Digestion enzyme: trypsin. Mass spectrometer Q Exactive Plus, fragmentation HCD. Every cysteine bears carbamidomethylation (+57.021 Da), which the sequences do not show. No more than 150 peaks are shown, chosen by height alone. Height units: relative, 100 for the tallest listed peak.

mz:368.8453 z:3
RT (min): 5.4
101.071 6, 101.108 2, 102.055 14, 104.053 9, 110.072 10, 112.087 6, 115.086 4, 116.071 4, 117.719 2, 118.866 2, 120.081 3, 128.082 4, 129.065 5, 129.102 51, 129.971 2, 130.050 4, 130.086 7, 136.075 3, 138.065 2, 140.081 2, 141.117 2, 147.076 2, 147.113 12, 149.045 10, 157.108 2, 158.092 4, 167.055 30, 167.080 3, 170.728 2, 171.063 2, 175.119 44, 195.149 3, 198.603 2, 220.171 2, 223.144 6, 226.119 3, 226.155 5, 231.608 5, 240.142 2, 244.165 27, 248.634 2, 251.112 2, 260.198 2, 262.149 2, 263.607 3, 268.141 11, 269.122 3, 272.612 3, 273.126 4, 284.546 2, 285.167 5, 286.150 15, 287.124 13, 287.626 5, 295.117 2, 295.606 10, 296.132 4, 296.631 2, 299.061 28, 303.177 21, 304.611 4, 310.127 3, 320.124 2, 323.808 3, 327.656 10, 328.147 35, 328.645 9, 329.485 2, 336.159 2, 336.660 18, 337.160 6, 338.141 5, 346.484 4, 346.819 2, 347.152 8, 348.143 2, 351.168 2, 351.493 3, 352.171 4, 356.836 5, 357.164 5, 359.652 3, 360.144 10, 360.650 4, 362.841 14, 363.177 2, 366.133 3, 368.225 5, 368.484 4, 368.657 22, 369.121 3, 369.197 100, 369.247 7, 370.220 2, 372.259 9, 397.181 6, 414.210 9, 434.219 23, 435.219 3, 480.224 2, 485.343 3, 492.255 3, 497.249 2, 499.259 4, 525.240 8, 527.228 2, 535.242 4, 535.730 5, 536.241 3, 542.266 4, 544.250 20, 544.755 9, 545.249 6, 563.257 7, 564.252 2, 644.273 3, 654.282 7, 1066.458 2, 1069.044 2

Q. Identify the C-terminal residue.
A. R, arginine.

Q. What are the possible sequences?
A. QREQEMQR
Assignment confidence: very strong, 99%

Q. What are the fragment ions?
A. y1 = 175.119 | y3 = 434.219 | y2 = 303.177 | y2-NH3 = 286.150 | immonium E = 102.055 | p-H2O^3 = 362.841 | b2-NH3 = 268.141 | immonium M = 104.053 | b3 = 414.210 | b4-NH3 = 525.240 | y4 = 563.257 | b5-NH3 = 654.282 | y4-H2O = 545.249 | b3-NH3 = 397.181 | immonium R-NH3 = 112.087 | a1 = 101.071 | b2 = 285.167 | y1-NH3 = 158.092 | y4-H2O^2 = 273.126 | b4 = 542.266 | y3 iso1 = 435.219 | p-H2O^3 iso1 = 363.177 | b5^2 = 336.159 | y7-NH3^2 = 480.224 | y1-H2O = 157.108 | b3-H2O^2 = 198.603

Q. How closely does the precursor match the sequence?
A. That is an error of -0.1 ppm, since the calculated m/z is 368.8453.

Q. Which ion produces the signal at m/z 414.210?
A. Peak at m/z 414.210, assigned b3: the first 3 residues (QRE), charge 1+.

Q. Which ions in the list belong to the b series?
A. b2, b3, b4 and b5.

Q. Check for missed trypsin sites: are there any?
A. Missed cleavage count: 1; located after R2.